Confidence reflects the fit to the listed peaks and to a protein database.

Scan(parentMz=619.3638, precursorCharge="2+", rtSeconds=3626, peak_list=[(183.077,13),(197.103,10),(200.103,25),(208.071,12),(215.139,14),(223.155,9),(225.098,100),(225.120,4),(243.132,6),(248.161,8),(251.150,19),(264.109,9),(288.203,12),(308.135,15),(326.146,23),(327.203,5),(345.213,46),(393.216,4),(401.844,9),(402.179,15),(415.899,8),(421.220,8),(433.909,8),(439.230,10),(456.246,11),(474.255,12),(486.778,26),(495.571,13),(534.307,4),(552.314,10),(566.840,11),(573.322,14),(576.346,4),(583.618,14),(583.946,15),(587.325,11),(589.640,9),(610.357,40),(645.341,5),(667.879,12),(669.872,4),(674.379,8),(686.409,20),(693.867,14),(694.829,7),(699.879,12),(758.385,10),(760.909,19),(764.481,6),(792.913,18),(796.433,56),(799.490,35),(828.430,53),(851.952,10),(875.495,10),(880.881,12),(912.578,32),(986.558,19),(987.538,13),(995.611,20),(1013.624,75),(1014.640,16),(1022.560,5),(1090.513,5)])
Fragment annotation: 248.161 -> y2, 345.213 -> y3, 474.255 -> y4, 573.322 -> y5, 686.409 -> y6, 799.490 -> y7, 912.578 -> y8, 1013.624 -> y9, 225.098 -> b2, 326.146 -> b3, 439.230 -> b4, 552.314 -> b5, 327.203 -> y3-H2O, 456.246 -> y4-H2O, 995.611 -> y9-H2O, 566.840 -> y10-H2O(2+), 308.135 -> b3-H2O, 421.220 -> b4-H2O, 534.307 -> b5-H2O, 875.495 -> b8-H2O, 486.778 -> b9-H2O(2+), 197.103 -> a2, 610.357 -> prec-H2O(2+), 215.139 -> internal-TI
Possible sequences: {"SHTILLVQ[Deamidated]PTK": "secure, 99%"}
Modifications: deamidation on Q8
Mass error: +4.2 ppm
Cleavages seen: 8 of 10
Order not fixed by the main ion series: S1-H2, T10-K11

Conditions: Sample organism: Homo sapiens. The sample: run type: fraction series; material: cell lysate tryptic digest; method: 2D SCX-RP UHPLC-MS/MS, long gradients; fraction: SCX 100 mM salt step. The peptides come from proteins digested with trypsin. Fragmentation mode: HCD.